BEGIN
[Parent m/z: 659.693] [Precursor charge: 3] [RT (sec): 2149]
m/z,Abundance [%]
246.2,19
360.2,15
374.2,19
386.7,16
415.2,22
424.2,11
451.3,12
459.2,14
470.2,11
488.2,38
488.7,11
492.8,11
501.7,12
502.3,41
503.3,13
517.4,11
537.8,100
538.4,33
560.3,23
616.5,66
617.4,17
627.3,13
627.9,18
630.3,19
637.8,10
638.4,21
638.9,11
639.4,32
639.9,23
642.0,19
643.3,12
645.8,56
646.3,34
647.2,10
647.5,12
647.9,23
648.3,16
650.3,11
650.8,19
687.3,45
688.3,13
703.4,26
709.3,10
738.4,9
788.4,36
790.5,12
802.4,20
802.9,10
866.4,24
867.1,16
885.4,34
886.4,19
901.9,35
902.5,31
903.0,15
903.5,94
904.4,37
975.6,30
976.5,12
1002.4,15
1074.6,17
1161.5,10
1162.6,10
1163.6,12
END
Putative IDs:
* (tmtpro)-VLVSSGQVDTGQQQAR | near certain
Molecular formula: C76[13C]7H142N24[15N]2O29 | Monoisotopic mass: 1976.0612 Da | Protein match: WD repeat-containing protein 62 (WDR62, O43379) | Residues: 1432-1447 | Neutral mass: 1976.057 Da
Ion assignments: y2 (246.2) | y3 (374.2) | y9++ (501.7) | y4 (502.3) | y4 isotope (503.3) | b2 (517.4) | b8++ (537.8) | b3 (616.5) | b3 isotope (617.4) | y5 (630.3) | y12++ (637.8) | b10++ (645.8) | y6 (687.3) | y6 isotope (688.3) | b4 (703.4) | b12++ (738.4) | y7 (788.4) | b5 (790.5) | b13++ (802.4) | b14++ (866.4) | b15++ (901.9) | y8 (903.5) | y8 isotope (904.4) | b7 (975.6) | b7 isotope (976.5) | y9 (1002.4) | b8 (1074.6)

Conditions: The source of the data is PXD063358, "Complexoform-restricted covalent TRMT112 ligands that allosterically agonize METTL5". Sample organism: Homo sapiens. Conditions of this sample: strain: Ramos; material: cells; extract: streptavidin enrichment of probe-labelled proteins (protein-directed ABPP); method: TMT multiplex, MS3, Orbitrap; multiplexed conditions: DMSO or competitors FWG-1A, FWG-1B, FWG-2A, FWG-2B (50 µM, 3 h) followed by alkyne probes FWG-3A, FWG-3B, FWG-4A, FWG-4B (10 µM, 1 h); fraction: 07. Enzyme used for proteolysis: trypsin. The fragmentation method was CID. Expect fragment mass errors of up to 0.5 m/z.